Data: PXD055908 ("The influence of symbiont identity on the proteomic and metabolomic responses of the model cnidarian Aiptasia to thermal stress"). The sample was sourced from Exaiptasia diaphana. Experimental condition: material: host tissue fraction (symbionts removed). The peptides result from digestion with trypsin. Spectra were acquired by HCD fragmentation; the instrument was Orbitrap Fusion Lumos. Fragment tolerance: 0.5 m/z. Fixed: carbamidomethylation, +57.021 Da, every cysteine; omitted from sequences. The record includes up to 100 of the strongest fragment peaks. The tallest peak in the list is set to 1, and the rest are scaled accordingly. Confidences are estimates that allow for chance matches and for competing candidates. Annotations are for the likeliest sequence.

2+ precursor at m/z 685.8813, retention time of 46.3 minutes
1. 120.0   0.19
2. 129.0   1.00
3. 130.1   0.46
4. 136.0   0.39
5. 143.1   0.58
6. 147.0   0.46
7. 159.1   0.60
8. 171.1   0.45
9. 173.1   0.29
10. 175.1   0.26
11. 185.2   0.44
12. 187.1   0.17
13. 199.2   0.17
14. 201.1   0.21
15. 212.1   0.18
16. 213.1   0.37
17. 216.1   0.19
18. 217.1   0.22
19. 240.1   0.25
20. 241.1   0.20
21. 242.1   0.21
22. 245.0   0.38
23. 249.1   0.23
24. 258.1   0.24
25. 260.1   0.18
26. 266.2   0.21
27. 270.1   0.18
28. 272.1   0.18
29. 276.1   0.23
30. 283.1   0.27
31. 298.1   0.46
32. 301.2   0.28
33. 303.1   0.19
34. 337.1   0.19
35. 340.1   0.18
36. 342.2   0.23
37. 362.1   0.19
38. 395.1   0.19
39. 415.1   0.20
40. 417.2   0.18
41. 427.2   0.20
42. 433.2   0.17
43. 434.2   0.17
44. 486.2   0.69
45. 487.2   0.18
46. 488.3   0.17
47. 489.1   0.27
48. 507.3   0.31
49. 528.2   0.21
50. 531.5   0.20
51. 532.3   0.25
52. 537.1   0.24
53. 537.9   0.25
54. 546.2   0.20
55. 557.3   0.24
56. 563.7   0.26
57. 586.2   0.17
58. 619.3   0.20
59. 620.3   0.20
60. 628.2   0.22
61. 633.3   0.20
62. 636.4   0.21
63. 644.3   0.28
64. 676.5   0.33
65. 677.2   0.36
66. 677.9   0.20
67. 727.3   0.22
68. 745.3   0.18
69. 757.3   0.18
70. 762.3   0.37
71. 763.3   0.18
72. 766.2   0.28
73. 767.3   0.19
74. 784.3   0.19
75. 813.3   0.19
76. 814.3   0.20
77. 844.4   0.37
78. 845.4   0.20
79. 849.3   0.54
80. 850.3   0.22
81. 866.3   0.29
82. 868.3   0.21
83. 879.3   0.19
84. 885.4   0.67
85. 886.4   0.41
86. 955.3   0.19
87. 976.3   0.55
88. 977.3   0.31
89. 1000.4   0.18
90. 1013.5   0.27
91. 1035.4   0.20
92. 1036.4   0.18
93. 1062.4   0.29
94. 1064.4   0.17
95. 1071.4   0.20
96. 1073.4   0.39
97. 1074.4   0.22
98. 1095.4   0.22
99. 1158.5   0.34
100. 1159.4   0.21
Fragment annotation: [(147.0, "y1"), (276.1, "y2"), (486.2, "y4"), (557.3, "y5"), (784.3, "y7"), (1013.5, "y9"), (507.3, "y9(2+)"), (563.7, "y10(2+)"), (245.0, "b2"), (814.3, "b7"), (129.0, "y1-H2O"), (258.1, "y2-H2O"), (340.1, "b3-H2O"), (885.4, "y8 or b8"), (677.2, "precursor-H2O(2+)"), (487.2, "y4 isotope")]
Likeliest peptide: DELKTNLAPLEK (prob. 0.99)
Formula: C60H103N15O21; Mass error: +2.0 ppm; Organism: Exaiptasia diaphana; Residues the ladder does not order: D1-E2, K4-T5, N6-L7, P9-L10